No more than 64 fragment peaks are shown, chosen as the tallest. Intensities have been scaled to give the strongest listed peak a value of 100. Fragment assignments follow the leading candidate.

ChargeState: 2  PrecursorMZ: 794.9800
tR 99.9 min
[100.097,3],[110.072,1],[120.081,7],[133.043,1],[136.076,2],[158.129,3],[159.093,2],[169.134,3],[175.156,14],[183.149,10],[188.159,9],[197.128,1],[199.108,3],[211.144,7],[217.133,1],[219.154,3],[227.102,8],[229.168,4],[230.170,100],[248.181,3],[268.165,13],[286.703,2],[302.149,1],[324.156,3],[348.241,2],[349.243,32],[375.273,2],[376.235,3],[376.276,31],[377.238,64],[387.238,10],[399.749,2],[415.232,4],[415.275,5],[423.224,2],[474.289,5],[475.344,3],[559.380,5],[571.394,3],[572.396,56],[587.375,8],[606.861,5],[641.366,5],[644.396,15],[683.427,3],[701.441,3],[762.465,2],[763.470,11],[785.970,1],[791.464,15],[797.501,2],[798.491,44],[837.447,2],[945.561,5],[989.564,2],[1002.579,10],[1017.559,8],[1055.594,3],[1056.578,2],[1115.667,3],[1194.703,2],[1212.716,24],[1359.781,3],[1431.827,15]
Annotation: y1 376.276, y2 475.344, y3 572.396, y4 701.441, y5 798.491, y5²⁺ 399.749, y6 945.561, y7 1002.579, y8 1115.667, y9 1212.716, y9²⁺ 606.861, b1 377.238, b2 474.289, b3 587.375, b4 644.396, b5 791.464, b7 1017.559, y4-H2O 683.427, y9-H2O 1194.703, a1 349.243, a3 559.380, a5 763.470, a7 989.564, precursor-H2O²⁺ 785.970, int PV-CO 169.134, int PL-CO 183.149, int PV 197.128, int PE-CO 199.108, int PL 211.144, int PE 227.102, int PLG 268.165, int GFP 302.149, int PEP 324.156, int PLGF 415.232, int PEPV 423.224, imm(F) 120.081, intact tag 230.170
Hits:
* [+229.1629]-FPLGFPEPVK[+229.1629] - very strong
Molecular formula: C73[13C]8H123N13[15N]2O17
Mass error: +1.5 ppm
Share of listed intensity explained: 83%
Bond coverage: 9 of 9
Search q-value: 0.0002
Cleavage: one end was not made by the enzyme
Residues the ladder does not order: none

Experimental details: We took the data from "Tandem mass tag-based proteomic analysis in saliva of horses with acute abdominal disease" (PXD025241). Organism(s): Equus caballus. Protease used: trypsin. The mass spectrometer was Q Exactive Plus.